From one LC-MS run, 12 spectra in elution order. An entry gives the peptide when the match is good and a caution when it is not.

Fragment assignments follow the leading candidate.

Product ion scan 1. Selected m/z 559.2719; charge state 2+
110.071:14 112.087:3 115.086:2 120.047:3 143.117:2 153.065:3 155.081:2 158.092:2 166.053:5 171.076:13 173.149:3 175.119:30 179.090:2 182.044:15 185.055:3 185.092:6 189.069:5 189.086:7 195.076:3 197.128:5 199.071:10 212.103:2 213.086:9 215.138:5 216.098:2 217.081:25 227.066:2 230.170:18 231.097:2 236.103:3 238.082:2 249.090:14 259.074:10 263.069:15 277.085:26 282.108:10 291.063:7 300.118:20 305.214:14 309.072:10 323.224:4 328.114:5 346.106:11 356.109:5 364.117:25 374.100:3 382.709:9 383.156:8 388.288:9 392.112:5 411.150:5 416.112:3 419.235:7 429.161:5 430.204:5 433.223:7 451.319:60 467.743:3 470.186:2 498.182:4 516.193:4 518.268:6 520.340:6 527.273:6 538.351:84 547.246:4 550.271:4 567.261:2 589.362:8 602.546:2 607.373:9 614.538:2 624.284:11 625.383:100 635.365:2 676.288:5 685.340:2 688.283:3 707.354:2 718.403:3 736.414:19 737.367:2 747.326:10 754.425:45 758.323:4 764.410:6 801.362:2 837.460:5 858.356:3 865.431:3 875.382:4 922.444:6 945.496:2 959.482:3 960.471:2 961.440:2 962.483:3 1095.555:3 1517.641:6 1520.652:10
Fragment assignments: {"internal-SE-CO": 189.086, "internal-SE-H2O": 199.071, "b2-CH4SO": 213.086, "internal-SE": 217.081, "a2": 249.090, "b2-H2O": 259.074, "b2": 277.085, "b3-CH4SO": 300.118, "whole tag": 305.214, "b3-H2O": 346.106, "b3": 364.117, "b4-CH4SO": 429.161, "y1": 451.319, "b5-CH4SO": 516.193, "y2-H2O": 520.340, "p-CH4SO²⁺": 527.273, "y2": 538.351, "p-H2O²⁺": 550.271, "y3-H2O": 607.373, "y3": 625.383, "y4-H2O": 736.414, "y4": 754.425}
Rank 1: (ac)-M(ox)SSESSK(tmtpro)
Conf.: more likely than not
Competing matches: none close

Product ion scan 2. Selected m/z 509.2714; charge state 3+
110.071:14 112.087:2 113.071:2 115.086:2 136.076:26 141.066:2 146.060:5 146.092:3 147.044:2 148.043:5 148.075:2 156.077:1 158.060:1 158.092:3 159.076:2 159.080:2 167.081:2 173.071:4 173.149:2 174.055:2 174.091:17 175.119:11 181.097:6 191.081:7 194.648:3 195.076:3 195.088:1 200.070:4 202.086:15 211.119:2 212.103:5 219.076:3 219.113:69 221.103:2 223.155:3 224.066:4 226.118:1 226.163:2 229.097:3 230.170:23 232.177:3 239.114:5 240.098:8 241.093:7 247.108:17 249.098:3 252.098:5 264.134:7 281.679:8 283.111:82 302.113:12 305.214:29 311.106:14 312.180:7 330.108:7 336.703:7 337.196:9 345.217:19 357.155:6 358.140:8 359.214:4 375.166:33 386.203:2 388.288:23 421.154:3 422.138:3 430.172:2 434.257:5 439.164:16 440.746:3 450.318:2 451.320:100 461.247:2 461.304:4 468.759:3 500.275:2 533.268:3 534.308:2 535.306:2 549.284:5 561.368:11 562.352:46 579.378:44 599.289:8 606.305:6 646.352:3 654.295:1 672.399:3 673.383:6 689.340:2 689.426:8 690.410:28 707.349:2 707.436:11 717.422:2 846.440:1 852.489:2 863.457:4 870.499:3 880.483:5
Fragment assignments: none
Rank 1: unknown

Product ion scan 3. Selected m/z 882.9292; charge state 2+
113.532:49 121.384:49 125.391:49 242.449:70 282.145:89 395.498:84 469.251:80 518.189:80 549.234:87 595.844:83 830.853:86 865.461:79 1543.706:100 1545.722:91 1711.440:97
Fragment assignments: none
Rank 1: no reliable match

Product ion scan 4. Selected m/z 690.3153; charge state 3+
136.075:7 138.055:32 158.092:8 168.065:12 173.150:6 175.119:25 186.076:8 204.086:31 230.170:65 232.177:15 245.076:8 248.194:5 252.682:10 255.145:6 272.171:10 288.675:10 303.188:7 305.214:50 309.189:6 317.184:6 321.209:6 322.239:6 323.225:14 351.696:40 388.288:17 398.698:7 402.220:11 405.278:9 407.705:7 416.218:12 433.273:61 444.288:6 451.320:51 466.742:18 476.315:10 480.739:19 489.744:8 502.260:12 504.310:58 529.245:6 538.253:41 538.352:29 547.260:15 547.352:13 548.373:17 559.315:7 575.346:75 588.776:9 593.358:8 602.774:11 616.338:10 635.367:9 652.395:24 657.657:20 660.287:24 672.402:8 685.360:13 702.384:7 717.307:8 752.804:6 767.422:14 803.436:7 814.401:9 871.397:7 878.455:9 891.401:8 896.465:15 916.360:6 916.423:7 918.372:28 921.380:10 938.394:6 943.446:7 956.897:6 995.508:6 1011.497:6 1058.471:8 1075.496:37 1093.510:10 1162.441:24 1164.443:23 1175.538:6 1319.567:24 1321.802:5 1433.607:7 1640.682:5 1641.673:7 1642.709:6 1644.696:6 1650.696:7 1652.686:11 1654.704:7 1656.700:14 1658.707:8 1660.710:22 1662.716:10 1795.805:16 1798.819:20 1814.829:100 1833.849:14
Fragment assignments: none
Rank 1: no confident match

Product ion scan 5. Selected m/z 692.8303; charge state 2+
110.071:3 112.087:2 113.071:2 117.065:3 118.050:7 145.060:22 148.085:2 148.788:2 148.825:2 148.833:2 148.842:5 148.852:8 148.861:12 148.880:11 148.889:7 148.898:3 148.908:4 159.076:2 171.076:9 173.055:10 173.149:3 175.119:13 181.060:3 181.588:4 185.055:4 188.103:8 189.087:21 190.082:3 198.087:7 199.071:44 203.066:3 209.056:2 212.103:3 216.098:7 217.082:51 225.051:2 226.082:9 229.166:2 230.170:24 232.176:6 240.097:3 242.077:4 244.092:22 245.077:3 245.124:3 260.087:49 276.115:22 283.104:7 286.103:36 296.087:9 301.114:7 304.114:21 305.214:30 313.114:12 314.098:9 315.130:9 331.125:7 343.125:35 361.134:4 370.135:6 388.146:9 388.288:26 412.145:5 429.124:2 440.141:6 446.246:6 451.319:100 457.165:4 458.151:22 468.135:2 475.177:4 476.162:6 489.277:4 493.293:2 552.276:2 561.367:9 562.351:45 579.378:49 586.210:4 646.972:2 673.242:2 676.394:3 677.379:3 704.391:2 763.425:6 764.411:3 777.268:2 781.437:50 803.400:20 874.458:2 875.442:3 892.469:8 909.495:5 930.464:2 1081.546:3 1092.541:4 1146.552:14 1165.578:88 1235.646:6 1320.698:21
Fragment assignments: none
Rank 1: unassigned

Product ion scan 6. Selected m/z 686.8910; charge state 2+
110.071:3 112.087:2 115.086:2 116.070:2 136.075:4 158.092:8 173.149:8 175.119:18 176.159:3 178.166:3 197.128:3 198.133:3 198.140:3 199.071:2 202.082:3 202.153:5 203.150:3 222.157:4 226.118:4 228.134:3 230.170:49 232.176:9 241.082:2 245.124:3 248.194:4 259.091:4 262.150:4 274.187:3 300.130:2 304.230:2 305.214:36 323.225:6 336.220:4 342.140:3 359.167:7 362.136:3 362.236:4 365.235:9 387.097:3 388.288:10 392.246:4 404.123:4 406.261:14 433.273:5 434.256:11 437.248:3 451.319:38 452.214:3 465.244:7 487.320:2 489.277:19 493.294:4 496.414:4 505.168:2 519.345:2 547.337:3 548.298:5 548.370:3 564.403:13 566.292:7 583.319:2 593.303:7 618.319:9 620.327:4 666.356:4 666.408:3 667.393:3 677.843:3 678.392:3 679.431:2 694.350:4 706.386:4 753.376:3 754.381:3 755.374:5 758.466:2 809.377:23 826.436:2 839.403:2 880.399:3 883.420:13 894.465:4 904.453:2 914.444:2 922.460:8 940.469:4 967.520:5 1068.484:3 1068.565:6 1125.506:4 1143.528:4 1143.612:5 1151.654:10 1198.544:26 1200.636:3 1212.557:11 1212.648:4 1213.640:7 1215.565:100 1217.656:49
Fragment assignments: none
Rank 1: unknown

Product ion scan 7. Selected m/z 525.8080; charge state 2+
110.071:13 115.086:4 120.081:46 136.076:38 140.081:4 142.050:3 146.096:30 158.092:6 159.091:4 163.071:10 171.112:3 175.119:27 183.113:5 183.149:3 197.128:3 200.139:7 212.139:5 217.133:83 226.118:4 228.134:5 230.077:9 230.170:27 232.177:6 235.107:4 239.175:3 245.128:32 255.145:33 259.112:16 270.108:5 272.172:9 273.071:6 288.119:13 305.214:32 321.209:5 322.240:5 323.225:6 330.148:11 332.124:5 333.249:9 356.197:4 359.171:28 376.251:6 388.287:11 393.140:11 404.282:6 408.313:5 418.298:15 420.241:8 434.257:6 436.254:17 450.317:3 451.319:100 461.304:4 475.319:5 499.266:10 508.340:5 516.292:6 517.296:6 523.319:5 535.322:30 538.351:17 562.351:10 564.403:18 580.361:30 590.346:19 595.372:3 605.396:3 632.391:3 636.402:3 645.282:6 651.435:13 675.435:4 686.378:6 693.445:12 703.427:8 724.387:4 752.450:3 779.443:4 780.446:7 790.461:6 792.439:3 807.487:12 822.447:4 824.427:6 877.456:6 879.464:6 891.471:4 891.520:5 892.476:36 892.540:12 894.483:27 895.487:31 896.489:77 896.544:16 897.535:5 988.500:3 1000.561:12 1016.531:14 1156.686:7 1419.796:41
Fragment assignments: none
Rank 1: no confident match

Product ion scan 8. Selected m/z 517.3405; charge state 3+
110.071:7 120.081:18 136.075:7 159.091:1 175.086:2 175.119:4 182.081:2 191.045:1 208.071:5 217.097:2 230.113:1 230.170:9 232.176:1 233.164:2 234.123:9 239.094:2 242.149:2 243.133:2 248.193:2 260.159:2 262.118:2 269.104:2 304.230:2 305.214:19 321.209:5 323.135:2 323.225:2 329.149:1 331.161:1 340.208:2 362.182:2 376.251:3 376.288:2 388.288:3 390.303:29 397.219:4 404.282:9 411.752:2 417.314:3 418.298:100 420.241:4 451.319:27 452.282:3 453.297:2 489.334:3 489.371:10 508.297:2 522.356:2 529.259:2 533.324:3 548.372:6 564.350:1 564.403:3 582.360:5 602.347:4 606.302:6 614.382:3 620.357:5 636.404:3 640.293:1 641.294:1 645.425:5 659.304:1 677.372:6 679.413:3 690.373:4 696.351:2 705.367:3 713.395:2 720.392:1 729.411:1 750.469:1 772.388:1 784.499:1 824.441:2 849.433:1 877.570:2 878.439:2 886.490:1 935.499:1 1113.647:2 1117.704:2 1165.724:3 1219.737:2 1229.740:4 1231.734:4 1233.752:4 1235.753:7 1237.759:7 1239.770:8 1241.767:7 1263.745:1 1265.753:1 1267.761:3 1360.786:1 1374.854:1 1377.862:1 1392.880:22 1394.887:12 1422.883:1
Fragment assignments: {"Imm-F": 120.081, "whole tag": 305.214, "b1": 376.251, "y1": 451.319, "b5²⁺": 453.297, "b2": 489.334, "y2": 548.372, "b3": 636.404, "y3": 645.425, "y4-NH3": 784.499}
Rank 1: (tmtpro)-ALFIRPPK(tmtpro)
Conf.: more likely than not
Competing matches: none close

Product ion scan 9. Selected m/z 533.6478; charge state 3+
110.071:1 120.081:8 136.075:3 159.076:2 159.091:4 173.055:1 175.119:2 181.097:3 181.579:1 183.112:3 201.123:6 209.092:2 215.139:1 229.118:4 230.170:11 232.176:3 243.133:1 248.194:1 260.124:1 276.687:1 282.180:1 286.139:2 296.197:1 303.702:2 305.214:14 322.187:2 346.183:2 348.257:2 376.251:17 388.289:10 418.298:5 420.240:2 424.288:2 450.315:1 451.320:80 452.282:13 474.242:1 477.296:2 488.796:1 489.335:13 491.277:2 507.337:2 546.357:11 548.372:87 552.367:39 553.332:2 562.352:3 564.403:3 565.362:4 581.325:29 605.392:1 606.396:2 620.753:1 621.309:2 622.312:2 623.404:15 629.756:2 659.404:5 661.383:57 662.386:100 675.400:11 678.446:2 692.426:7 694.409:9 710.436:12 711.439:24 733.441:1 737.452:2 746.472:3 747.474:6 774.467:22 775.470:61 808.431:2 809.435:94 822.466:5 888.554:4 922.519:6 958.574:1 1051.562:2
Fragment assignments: {"Imm-F": 120.081, "whole tag": 305.214, "a1": 424.288, "y1": 451.320, "b1": 452.282, "y2": 548.372, "a2": 553.332, "b2": 581.325, "y3-H2O": 659.404, "b3": 694.409, "b4": 809.435, "b5": 922.519, "b6": 1051.562}
Rank 1: (tmtpro)-FELDIEPK(tmtpro)
Conf.: highly likely
Competing matches: none close
Mass error: +0.2 ppm | Share of listed intensity explained: 40% | Bond coverage: 7 of 7 | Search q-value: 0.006
Looks chimeric with: (tmtpro)-ALGDLISATK(tmtpro) (3+), giving b2 489.335, b3 546.357, y2 552.367, y3 623.404, b4 661.383, y4 710.436, b5 774.467

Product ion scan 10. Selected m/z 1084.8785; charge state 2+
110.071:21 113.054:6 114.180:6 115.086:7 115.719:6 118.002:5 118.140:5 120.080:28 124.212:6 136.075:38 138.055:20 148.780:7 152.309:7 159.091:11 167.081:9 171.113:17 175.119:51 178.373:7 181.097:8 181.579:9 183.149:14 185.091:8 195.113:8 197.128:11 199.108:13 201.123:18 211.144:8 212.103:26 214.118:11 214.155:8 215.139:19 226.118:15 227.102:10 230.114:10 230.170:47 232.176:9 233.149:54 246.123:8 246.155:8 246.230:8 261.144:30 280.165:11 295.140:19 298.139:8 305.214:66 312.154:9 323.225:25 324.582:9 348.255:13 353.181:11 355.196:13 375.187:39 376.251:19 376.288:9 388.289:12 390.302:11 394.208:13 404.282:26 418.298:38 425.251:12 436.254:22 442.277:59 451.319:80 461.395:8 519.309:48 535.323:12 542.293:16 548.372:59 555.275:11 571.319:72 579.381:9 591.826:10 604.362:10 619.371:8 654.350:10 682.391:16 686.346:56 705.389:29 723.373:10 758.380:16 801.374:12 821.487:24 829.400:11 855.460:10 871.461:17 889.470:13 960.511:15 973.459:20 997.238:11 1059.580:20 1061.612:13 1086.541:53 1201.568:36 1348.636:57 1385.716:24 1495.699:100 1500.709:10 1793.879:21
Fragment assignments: none
Rank 1: no reliable match

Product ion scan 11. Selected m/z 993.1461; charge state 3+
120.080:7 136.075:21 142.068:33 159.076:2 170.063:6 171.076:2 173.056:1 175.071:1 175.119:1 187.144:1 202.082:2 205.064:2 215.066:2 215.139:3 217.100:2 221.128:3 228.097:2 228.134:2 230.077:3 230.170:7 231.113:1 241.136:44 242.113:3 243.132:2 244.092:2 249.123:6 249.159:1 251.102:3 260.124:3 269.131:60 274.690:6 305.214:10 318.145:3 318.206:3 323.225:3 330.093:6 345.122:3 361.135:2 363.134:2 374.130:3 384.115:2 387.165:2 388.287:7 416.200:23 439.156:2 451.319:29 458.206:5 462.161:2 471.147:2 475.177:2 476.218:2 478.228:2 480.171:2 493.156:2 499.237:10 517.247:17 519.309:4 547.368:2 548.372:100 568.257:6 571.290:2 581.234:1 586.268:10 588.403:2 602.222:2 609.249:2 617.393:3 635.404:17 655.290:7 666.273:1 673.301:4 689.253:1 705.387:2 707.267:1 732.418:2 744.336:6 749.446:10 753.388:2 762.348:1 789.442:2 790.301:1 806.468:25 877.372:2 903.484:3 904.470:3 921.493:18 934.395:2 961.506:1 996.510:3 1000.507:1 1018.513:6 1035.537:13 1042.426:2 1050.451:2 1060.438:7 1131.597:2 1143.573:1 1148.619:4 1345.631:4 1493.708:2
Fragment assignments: none
Rank 1: unknown

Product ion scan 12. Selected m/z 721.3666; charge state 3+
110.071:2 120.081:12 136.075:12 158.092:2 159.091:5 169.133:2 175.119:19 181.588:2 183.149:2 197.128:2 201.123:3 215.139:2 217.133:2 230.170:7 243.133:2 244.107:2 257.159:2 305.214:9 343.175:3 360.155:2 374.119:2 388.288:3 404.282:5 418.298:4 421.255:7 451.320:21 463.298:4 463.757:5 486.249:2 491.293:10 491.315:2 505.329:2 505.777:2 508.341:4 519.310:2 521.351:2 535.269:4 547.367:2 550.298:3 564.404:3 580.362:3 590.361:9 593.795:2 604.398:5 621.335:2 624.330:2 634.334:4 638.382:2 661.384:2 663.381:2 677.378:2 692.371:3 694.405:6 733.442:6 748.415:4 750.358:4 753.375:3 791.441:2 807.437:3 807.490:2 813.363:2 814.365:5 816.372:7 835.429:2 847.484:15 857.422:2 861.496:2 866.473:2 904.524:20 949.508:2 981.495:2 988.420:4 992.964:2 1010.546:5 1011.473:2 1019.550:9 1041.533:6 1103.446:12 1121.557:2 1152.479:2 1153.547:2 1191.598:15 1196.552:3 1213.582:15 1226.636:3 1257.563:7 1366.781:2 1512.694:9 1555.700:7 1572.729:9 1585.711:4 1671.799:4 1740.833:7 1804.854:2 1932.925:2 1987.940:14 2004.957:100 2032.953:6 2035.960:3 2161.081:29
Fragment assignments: none
Rank 1: unknown
Several fragments fit a peptide of similar m/z: (tmtpro)-VSLENYFSLLNEK(tmtpro) (3+), giving y1 451.320, b2 491.315, y2 580.362, b3 604.398, y3 694.405, b4 733.442, y4 807.490, b5 847.484, b6 1010.546

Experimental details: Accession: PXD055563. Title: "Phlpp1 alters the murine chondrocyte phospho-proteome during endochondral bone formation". Sample organism: Mus musculus. Digestion of the proteins employed trypsin. MS used: Orbitrap Fusion Lumos.